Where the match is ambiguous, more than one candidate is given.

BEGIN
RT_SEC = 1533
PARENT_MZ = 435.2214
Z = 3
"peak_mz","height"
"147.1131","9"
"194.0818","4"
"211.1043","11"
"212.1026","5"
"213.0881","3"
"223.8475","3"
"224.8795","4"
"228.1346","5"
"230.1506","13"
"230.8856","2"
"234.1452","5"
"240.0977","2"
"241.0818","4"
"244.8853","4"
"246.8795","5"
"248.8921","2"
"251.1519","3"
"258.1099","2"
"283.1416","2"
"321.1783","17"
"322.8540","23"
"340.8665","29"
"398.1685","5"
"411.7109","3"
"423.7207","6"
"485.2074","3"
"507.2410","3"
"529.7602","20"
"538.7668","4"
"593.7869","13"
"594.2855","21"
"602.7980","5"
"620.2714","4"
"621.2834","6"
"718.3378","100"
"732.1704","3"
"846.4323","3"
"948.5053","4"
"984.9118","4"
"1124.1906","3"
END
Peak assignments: 147.11 -> y1 | 234.15 -> y2 | 321.18 -> y3 | 507.24 -> y5 | 621.28 -> y6 | 718.34 -> y7 | 846.43 -> y8 | 423.72 -> y8(2+) | 538.77 -> y10(2+) | 602.80 -> y11(2+) | 228.13 -> b2 | 529.76 -> y10-H2O(2+) | 593.79 -> y11-H2O(2+) | 594.29 -> y11-NH3(2+) | 212.10 -> int. PN | 230.15 -> int. TK | 240.10 -> int. QE-H2O | 258.11 -> int. QE | 283.14 -> int. PNA | 398.17 -> int. PNAD
Rank 1: VQETKPNADSSK
Probability: 99%
Other candidates: -
Mods: none; Formula: C53H90N16O22; Precursor error: +0.6 ppm; Share of listed intensity explained: 67%; Cleavages seen: 9 of 11; Measured neutral mass: 1302.642 Da; Residues whose order the peaks leave open: E3-T4, A8-D9

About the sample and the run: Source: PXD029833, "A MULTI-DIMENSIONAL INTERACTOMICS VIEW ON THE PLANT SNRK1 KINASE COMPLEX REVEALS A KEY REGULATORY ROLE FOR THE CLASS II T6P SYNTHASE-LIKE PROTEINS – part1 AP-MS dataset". This one is from Arabidopsis thaliana. Digestion protease: trypsin.